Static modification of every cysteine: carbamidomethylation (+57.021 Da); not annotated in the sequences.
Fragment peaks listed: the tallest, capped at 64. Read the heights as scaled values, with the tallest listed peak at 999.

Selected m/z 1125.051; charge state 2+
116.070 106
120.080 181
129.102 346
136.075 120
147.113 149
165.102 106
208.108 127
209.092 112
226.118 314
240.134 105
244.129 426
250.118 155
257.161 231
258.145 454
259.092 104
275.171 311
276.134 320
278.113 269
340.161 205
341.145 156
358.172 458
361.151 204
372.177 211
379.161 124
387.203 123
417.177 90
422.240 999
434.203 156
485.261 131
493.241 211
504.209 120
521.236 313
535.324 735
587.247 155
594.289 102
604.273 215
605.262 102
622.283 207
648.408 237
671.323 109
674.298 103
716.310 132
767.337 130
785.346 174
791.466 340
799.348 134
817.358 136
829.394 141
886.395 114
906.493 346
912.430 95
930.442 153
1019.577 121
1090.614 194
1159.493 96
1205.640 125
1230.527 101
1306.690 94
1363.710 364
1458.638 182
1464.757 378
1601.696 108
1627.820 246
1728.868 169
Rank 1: DKNYTYTGTDAIDE[Methyl]IIFQK, 0.90
Mods: methylation on E14
Matched intensity: 85%
Bond coverage: 17 of 18
Precursor neutral mass: 2248.087 Da
Residues whose order the peaks leave open: D1-K2
Assigned peaks: y1 (147.113); y2 (275.171); y3 (422.240); y4 (535.324); y5 (648.408); y6 (791.466); y7 (906.493); y8 (1019.577); y9 (1090.614); y10 (1205.640); y11 (1306.690); y12 (1363.710); y13 (1464.757); y14 (1627.820); y15 (1728.868); b2 (244.129); b3 (358.172); b4 (521.236); b5 (622.283); b6 (785.346); b7 (886.395); b10 (1159.493); b11 (1230.527); b13 (1458.638); b14 (1601.696); y1-H2O (129.102); y2-H2O (257.161); y2-NH3 (258.145); b2-H2O (226.118); b3-H2O (340.161); b3-NH3 (341.145); b4-NH3 (504.209); b5-H2O (604.273); b5-NH3 (605.262); b6-H2O (767.337); a4 (493.241); a5 (594.289); internal NY-CO (250.118); internal DE[Methyl] (259.092); internal FQ (276.134); internal NY (278.113); internal NYT-H2O (361.151); internal IDE[Methyl] (372.177); internal NYT (379.161); internal IDE[Methyl]I (485.261); imm(F) (120.080); imm(Y) (136.075)

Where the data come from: The specimen is from Prevotella intermedia ATCC 25611 = DSM 20706. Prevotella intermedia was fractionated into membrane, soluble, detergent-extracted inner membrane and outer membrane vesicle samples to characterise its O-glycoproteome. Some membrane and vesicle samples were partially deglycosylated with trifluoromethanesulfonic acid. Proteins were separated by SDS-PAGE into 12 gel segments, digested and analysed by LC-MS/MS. Digested with trypsin. Instrument = Orbitrap Fusion Lumos.